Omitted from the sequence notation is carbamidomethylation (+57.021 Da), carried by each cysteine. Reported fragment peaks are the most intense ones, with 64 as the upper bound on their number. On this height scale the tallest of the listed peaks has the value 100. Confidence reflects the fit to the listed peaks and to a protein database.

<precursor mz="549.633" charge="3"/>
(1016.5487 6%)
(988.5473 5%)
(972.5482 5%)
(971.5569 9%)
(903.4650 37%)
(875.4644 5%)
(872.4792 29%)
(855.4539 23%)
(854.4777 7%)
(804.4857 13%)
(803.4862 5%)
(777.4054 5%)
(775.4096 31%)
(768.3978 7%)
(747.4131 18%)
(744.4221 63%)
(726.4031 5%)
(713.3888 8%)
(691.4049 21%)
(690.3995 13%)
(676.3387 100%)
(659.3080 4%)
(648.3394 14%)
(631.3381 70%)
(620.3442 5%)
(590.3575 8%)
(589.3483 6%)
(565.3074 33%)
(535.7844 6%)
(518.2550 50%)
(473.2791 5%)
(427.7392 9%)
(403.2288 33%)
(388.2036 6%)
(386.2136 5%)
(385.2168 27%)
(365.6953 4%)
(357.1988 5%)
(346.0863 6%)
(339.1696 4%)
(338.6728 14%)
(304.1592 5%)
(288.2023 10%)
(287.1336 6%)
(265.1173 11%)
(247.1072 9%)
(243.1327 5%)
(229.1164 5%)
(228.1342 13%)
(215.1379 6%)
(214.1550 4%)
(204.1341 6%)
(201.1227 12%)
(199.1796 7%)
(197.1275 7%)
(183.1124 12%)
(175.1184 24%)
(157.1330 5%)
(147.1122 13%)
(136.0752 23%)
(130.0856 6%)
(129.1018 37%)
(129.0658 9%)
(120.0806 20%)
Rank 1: RLDYQVQILDVER, secure
Elemental formula: C72H119N21O23 | Cleavages seen: 9 of 12 | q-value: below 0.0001 | Protein match: ATP synthase subunit b (100124008, A0A7M6UW33) | Location: 185-197
Peak assignments: 136.0752 = immonium Y | 175.1184 = y1 | 201.1227 = internal LD-CO | 228.1342 = internal QV | 229.1164 = internal LD | 287.1336 = y2-NH3 | 304.1592 = y2 | 338.6728 = b5++ | 385.2168 = b3 | 388.2036 = b6++ | 403.2288 = y3 | 427.7392 = y7-H2O++ | 518.2550 = y4 | 631.3381 = y5 | 648.3394 = a5 | 659.3080 = b5-NH3 | 676.3387 = b5 | 744.4221 = y6 | 747.4131 = a6 | 775.4096 = b6 | 854.4777 = y7-H2O | 855.4539 = y7-NH3 | 872.4792 = y7 | 875.4644 = a7 | 903.4650 = b7 | 971.5569 = y8 | 988.5473 = a8 | 1016.5487 = b8

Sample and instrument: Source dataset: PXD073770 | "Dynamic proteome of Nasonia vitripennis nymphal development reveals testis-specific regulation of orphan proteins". The origin of the sample is Nasonia vitripennis. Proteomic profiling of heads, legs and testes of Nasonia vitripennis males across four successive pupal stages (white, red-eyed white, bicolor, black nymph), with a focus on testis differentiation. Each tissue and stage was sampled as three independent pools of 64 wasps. Proteolysis: trypsin. Spectra were acquired on Q Exactive HF.